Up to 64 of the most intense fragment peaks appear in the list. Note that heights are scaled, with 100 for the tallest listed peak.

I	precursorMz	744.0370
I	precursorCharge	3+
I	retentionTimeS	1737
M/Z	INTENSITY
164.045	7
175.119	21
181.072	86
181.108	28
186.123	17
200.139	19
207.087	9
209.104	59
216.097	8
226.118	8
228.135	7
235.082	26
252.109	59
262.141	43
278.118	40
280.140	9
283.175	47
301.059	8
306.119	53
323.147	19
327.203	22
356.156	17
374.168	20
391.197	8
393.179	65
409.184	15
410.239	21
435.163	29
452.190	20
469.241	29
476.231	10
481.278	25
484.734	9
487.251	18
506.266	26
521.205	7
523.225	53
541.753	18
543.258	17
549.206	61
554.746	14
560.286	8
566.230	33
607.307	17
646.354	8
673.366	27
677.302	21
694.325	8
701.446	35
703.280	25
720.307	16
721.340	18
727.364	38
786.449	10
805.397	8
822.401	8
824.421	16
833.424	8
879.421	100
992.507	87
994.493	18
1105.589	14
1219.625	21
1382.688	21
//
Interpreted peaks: 262.141 = y2+ +DK, 393.179 = y3+ +M, 506.266 = y4+ +I, 607.307 = y5+ +T, 822.401 = y7+ +TN, 879.421 = y8+ +G, 992.507 = y9+ +L, 1105.589 = y10+ +I, 1219.625 = y11+ +N, 1382.688 = y12+ +Y, 181.072 = b1+ +[Carbamyl]-H, 252.109 = b2+ +A, 323.147 = b3+ +A, 452.190 = b4+ +E, 566.230 = b5+ +N, 720.307 = b7+ +PG, 824.421 = y15-NH3++, 549.206 = b5-NH3+, 703.280 = b7-NH3+, 554.746 = b10-NH3++, 186.123 = internal GK, 200.139 = internal NI-CO, 216.097 = internal TN, 228.135 = internal NI, 283.175 = internal PGK, 374.168 = internal GTNT, 391.197 = internal YNI, 560.286 = internal PGKYN, 673.366 = internal PGKYNI
Best match: [Carbamyl]-HAAENPGKYNILGTNTIMDK
Certainty: confident
PTMs: carbamylation on the N-terminus; Theoretical neutral mass: 2229.0848 Da; Error: +2.0 ppm; Backbone bonds with an ion: 16 of 19; From protein: Heterogeneous nuclear ribonucleoprotein U (HNRNPU, Q00839); Location: 517-536; Observed mass: 2229.089 Da; Residues whose order the peaks leave open: P6-G7, T14-N15, D19-K20

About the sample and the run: The sample was prepared from Homo sapiens. Conditions of this sample: material: lung tissue; clinical group: lung squamous cell carcinoma tumor; method: label-free LC-MS/MS, Q Exactive, basic reversed-phase fractionation; fraction: bRPLC fraction 10. The sample was digested using trypsin. The fragments were produced by HCD.